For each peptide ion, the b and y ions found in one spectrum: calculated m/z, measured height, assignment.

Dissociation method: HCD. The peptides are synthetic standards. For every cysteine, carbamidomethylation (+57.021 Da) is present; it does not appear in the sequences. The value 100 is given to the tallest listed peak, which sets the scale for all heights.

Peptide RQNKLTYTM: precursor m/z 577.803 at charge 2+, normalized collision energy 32
(150.058 34) = y(1)+
(251.106 100) = y(2)+
(285.167 8) = b(2)+
(320.698 10) = b(5)++
(371.222 20) = b(6)++
(399.210 19) = b(3)+
(414.169 7) = y(3)+
(452.754 24) = b(7)++
(503.277 33) = b(8)++
(527.305 47) = b(4)+
(640.389 58) = b(5)+
(741.437 64) = b(6)+
(904.500 53) = b(7)+
(1005.548 8) = b(8)+

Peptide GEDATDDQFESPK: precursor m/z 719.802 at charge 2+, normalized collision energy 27
(147.113 4) = y(1)+
(187.071 47) = b(2)+
(244.166 28) = y(2)+
(302.098 60) = b(3)+
(331.198 42) = y(3)+
(373.135 19) = b(4)+
(460.240 11) = y(4)+
(474.183 12) = b(5)+
(533.738 7) = y(9)++
(569.257 3) = y(10)++
(589.210 4) = b(6)+
(607.309 18) = y(5)+
(626.770 4) = y(11)++
(704.237 1) = b(7)+
(735.367 16) = y(6)+
(832.296 3) = b(8)+
(850.394 29) = y(7)+
(965.421 78) = y(8)+
(979.364 3) = b(9)+
(1066.469 100) = y(9)+
(1108.406 4) = b(10)+
(1137.506 31) = y(10)+
(1252.533 41) = y(11)+

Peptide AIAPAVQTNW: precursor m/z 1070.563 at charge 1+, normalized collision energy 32
(185.128 20) = b(2)+
(205.097 11) = y(1)+
(256.166 21) = b(3)+
(319.140 35) = y(2)+
(353.218 17) = b(4)+
(420.188 17) = y(3)+
(424.255 46) = b(5)+
(523.324 61) = b(6)+
(548.246 31) = y(4)+
(647.315 11) = y(5)+
(651.382 21) = b(7)+
(718.352 3) = y(6)+
(752.430 10) = b(8)+
(815.405 100) = y(7)+
(866.473 4) = b(9)+
(886.442 21) = y(8)+

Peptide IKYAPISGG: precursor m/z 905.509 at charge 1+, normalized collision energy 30
(220.093 7) = y(3)+
(242.186 6) = b(2)+
(333.177 2) = y(4)+
(405.250 8) = b(3)+
(430.230 100) = y(5)+
(476.287 16) = b(4)+
(501.267 26) = y(6)+
(573.340 6) = b(5)+
(664.330 5) = y(7)+
(686.424 8) = b(6)+
(773.456 8) = b(7)+
(792.425 4) = y(8)+
(830.477 3) = b(8)+

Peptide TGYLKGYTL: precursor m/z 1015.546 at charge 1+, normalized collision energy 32
(159.076 2) = b(2)+
(233.150 4) = y(2)+
(322.140 100) = b(3)+
(435.224 19) = b(4)+
(563.319 13) = b(5)+
(581.329 38) = y(5)+
(620.340 25) = b(6)+
(694.413 9) = y(6)+
(783.404 26) = b(7)+
(857.477 2) = y(7)+
(884.451 9) = b(8)+
(914.498 2) = y(8)+

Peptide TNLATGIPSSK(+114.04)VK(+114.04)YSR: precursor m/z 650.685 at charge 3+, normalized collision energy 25
(175.119 2) = y(1)+
(216.098 48) = b(2)+
(262.151 3) = y(2)+
(329.182 22) = b(3)+
(400.219 8) = b(4)+
(425.214 5) = y(3)+
(501.267 2) = b(5)+
(504.783 1) = y(6)++
(548.299 2) = y(7)++
(558.288 2) = b(6)+
(591.815 1) = y(8)++
(640.341 100) = y(9)++
(667.352 5) = y(4)+
(671.372 3) = b(7)+
(696.883 6) = y(10)++
(725.394 18) = y(11)++
(766.421 3) = y(5)+
(775.918 43) = y(12)++
(811.436 43) = y(13)++
(855.457 1) = b(9)+
(867.979 24) = y(14)++
(925.000 1) = y(15)++
(1008.559 1) = y(6)+
(1095.591 1) = y(7)+
(1182.623 2) = y(8)+
(1279.675 15) = y(9)+